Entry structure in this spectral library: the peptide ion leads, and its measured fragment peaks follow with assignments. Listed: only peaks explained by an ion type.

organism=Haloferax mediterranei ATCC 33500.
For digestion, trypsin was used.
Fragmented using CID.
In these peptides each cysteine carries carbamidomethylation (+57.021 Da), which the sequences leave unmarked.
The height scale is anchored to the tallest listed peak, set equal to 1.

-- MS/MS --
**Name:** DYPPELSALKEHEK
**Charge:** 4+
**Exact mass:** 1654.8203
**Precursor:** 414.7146
[70.064, 0.63] <imm(P)>
[71.068, 0.04] <imm(P) M+1>
[74.060, 0.05] <y1++>
[84.081, 0.09] <imm(K-NH3)>
[86.095, 0.42] <imm(L/I)>
[87.098, 0.04] <imm(L/I) M+1>
[88.039, 0.04] <a1>
[102.054, 0.16] <imm(E)>
[129.101, 0.12] <y1-H2O>
[130.089, 0.08] <y1-NH3>
[136.073, 0.15] <imm(Y)>
[147.115, 0.08] <y1>
[251.103, 1.00] <a2>
[276.153, 0.03] <y2>
[279.093, 0.10] <b2>
[340.185, 0.06] <int. PEL>
[376.149, 0.03] <b3>
[418.741, 0.04] <y7-H2O++>
[427.567, 0.34] <y11+++>
[437.237, 0.07] <int. PPEL>
[471.259, 0.27] <y8++>
[524.269, 0.03] <int. PPELS>
[542.262, 0.04] <y4>
[583.317, 0.07] <y10-H2O++>
[595.310, 0.05] <int. PPELSA>
[640.846, 0.17] <y11++>
[641.350, 0.18] <y11++ M+1>
[670.357, 0.05] <y5>
[765.416, 0.03] <y6-H2O>
[783.435, 0.03] <y6>
Confidence: 99%